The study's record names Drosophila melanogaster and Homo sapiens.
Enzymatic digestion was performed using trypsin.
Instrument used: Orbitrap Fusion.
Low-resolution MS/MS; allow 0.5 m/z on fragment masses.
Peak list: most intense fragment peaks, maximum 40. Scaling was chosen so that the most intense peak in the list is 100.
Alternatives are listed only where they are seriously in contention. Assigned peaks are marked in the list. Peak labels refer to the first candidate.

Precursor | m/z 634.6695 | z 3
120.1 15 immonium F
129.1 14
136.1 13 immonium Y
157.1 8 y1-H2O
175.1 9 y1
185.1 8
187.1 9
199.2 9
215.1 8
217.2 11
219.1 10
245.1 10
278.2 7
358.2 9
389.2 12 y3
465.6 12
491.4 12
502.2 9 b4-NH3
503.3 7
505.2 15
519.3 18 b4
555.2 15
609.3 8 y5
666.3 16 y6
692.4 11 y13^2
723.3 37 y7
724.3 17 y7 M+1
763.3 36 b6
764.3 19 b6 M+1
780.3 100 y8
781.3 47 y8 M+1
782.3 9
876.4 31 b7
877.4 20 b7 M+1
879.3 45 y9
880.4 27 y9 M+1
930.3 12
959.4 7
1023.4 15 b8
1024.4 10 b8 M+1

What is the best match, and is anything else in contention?
KYNLPFLM[Oxidation]VGGGGYTIR - 0.99